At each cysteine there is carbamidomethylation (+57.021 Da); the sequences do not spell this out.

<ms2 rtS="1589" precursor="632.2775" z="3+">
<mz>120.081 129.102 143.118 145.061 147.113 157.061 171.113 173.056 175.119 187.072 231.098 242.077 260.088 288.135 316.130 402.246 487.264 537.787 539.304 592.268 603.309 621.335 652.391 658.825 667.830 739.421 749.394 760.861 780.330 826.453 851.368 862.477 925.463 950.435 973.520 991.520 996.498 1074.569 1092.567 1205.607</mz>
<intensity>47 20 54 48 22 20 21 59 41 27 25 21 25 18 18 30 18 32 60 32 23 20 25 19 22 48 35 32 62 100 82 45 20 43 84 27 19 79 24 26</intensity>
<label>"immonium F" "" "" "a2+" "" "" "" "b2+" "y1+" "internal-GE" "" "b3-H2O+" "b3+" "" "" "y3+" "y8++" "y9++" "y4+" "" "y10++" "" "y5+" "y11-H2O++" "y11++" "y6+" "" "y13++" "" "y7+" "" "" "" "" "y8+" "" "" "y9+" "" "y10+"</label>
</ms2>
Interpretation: N[Deamidated]GSDGEEMTFSSLHQVR (98%)
PTMs: deamidation on N1
Chemical formula: C77H119N23O31S
Error: -3.0 ppm
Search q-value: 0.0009
Source protein: CDK5 regulatory subunit-associated protein 2 (CDK5RAP2, Q96SN8)
Residues: 1162-1178
Protein's organism: Homo sapiens
Neutral mass: 1893.811 Da
Residues whose order the peaks leave open: N1-G2, G5-E6, Q15-V16

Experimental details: The sample under study is from Homo sapiens. Sample conditions: material: stress granule immunoprecipitate; genotype: FUS P525L; treatment: anti-GFP pull-down (GFP-G3BP1); stress: sodium arsenite 0.5 mM. Digestion enzyme: trypsin. The measurements used Orbitrap Exploris 480 as the mass spectrometer and HCD for fragmentation.